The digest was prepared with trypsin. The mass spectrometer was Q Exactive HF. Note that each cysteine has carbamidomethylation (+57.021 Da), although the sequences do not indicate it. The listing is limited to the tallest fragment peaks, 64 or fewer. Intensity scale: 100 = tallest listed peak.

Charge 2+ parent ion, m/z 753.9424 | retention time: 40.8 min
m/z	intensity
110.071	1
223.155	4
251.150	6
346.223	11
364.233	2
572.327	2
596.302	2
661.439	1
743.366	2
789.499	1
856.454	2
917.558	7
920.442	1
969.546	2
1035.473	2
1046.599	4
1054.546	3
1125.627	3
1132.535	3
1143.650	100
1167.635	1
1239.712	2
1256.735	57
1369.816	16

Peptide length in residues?
The peptide is 12 residues long.

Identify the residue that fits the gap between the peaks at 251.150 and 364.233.
Here the gap is 113.083, a match for leucine or isoleucine (L/I) with its residue mass of 113.084.

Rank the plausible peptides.
1. HLLPEQQLFILR, probability 99%

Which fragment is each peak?
110.071 -> Imm-H; 223.155 -> a2; 251.150 -> b2; 346.223 -> b3-H2O; 364.233 -> b3; 572.327 -> y9^2; 596.302 -> int. PEQQL; 661.439 -> y5; 743.366 -> int. PEQQLF; 789.499 -> y6; 917.558 -> y7; 1046.599 -> y8; 1143.650 -> y9; 1239.712 -> y10-NH3; 1256.735 -> y10; 1369.816 -> y11

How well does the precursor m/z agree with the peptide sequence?
Calc. m/z 753.9432, error -1.1 ppm.

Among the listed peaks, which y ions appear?
y5, y6, y7, y8, y9, y10 and y11.

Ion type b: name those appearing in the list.
b2 and b3.

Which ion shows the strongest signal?
m/z 1143.650, ion y9, the last 9 residues (PEQQLFILR), charge 1+.